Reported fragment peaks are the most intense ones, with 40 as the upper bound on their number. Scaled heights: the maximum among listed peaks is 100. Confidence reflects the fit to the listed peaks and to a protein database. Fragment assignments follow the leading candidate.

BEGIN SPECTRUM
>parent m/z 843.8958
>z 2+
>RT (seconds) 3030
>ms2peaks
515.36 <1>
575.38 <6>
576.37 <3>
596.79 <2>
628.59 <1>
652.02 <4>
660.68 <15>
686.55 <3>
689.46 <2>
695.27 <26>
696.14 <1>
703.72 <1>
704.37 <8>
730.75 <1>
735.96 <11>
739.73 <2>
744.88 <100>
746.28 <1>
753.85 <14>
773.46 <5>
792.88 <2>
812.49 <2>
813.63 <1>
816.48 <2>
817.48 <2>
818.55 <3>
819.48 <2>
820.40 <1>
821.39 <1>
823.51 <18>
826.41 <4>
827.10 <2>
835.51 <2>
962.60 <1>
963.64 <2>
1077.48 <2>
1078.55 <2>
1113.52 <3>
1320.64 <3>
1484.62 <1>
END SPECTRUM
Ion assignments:
575.38	b3+
812.49	y8+
813.63	y8+ iso1
818.55	b5+
962.60	b7+
Possible peptides: {"[+229.1629]-M[+15.9949]VVNEGSDGGQSVY": "fairly confident, 90%"}
Mods: a TMT 6/10/11-plex tag on the N-terminus and oxidation on M1
Calculated mass: 1685.7770 Da
Precursor mass error: +0.1 ppm
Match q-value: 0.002
Source protein: Adenosine 5'-monophosphoramidase HINT1 (HINT1, P49773)
Location: 96-109
Measured neutral mass: 1685.777 Da
Peptide ends: one end was not made by the enzyme
Order not fixed by the main ion series: M1-V3, N4-E5, D8-Y14

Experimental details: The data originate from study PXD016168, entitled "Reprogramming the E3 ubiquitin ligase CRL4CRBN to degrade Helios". Taxon: Homo sapiens. Sample conditions: run type: fraction series; strain: Jurkat; material: cells; health: T-cell acute lymphoblastic leukemia cell line; time: 4 hours; tmt channels: vehicle (DMSO) x3, ALV1 1 µM, ALV2 1 µM; fraction: 22. Proteolytic enzyme: trypsin. Measured on Orbitrap Fusion Lumos (CID). MS2 resolution: low (0.5 m/z tolerance).